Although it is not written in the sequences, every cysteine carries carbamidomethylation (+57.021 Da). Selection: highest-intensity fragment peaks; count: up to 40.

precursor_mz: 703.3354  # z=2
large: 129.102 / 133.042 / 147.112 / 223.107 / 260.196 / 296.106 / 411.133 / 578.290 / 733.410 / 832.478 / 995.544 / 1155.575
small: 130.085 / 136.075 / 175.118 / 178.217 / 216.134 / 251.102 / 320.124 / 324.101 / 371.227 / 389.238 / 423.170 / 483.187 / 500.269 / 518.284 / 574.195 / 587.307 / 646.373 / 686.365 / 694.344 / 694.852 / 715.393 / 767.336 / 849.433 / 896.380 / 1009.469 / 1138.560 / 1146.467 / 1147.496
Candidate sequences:
- SYCYVSKEELK: 0.99
Modified residues: only the fixed ones
Mass error: -2.3 ppm
Cleavages seen: 9 of 10
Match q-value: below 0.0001
Protein match: Isopentenyl-diphosphate Delta-isomerase 1 (IDI1, Q13907)
Neutral mass: 1404.656 Da
Stretches of unproven order: S1-Y2
Interpreted peaks:
* 129.102 = y1-H2O
* 130.085 = y1-NH3
* 133.042 = immonium C(cam)
* 136.075 = immonium Y
* 147.112 = y1
* 216.134 = internal SK
* 223.107 = a2
* 251.102 = b2
* 260.196 = y2
* 296.106 = internal YC-CO
* 324.101 = internal YC
* 371.227 = y3-H2O
* 389.238 = y3
* 411.133 = b3
* 423.170 = internal CYV
* 500.269 = y4-H2O
* 518.284 = y4
* 574.195 = b4
* 578.290 = y9^2+
* 646.373 = y5
* 715.393 = y6-H2O
* 733.410 = y6
* 832.478 = y7
* 995.544 = y8
* 1138.560 = y9-NH3
* 1146.467 = b9
* 1155.575 = y9

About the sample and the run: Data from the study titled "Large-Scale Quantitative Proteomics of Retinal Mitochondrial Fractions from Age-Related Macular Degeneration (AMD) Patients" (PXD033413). Organism of origin: Homo sapiens. Conditions of this sample: material: retinal pigment epithelium, organelle-enriched fraction; clinical group: early AMD (Minnesota Grading System stage 2). For digestion, trypsin was used. The instrument in this experiment was Orbitrap Fusion Lumos.